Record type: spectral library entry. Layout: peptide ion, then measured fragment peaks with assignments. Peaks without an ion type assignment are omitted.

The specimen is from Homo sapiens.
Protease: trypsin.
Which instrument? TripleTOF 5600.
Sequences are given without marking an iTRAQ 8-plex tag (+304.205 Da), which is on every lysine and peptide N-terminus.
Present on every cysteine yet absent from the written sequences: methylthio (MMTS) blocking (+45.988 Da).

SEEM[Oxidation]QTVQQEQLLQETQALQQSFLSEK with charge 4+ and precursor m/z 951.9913
301.151 [152] (int TQA)
313.186 [109] (int QAL)
353.182 [96] (int EQL-H2O)
371.194 [116] (int EQL)
392.237 [158] (b(1))
451.318 [722] (y(1))
521.286 [184] (b(2))
562.355 [102] (y(2)-H2O)
580.351 [348] (y(2))
650.332 [198] (b(3))
667.395 [1000] (y(3))
733.365 [139] (b(4)-CH4SO)
780.475 [628] (y(4))
797.363 [164] (b(4))
925.431 [115] (b(5))
927.530 [254] (y(5))
1008.475 [140] (b(6)-H2O)
1014.580 [340] (y(6))
1026.485 [217] (b(6))
1061.537 [123] (b(7)-CH4SO)
1107.509 [139] (b(7)-H2O)
1125.537 [513] (b(7))
1125.610 [99] (y(7)-NH3)
1142.637 [155] (y(7))
1253.668 [88] (y(8)-NH3)
1270.708 [182] (y(8))
1751.845 [112] (b(12))
ID confidence: 0.99

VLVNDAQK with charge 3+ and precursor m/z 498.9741
305.211 [366] (cleaved tag)
329.146 [54] (int VND)
376.280 [146] (a(1))
404.280 [1000] (b(1))
451.313 [900] (y(1))
481.272 [29] (y(6)-NH3++)
489.370 [41] (a(2))
517.366 [799] (b(2))
562.352 [231] (y(2)-NH3)
579.371 [185] (y(2))
616.432 [205] (b(3))
650.405 [61] (y(3))
730.475 [38] (b(4))
845.495 [143] (b(5))
916.539 [37] (b(6))
ID confidence: 0.99

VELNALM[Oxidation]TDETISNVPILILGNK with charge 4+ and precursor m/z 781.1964
227.176 [131] (int IL)
324.229 [261] (int PIL)
437.312 [239] (int PILI)
451.320 [296] (y(1))
533.319 [317] (b(2))
565.354 [163] (y(2))
605.353 [98] (y(3)-NH3)
622.384 [1000] (y(3))
735.471 [369] (y(4))
760.455 [350] (b(4))
831.493 [751] (b(5))
848.567 [229] (y(5))
944.567 [531] (b(6))
961.633 [98] (y(6))
1091.623 [98] (b(7))
ID confidence: 0.99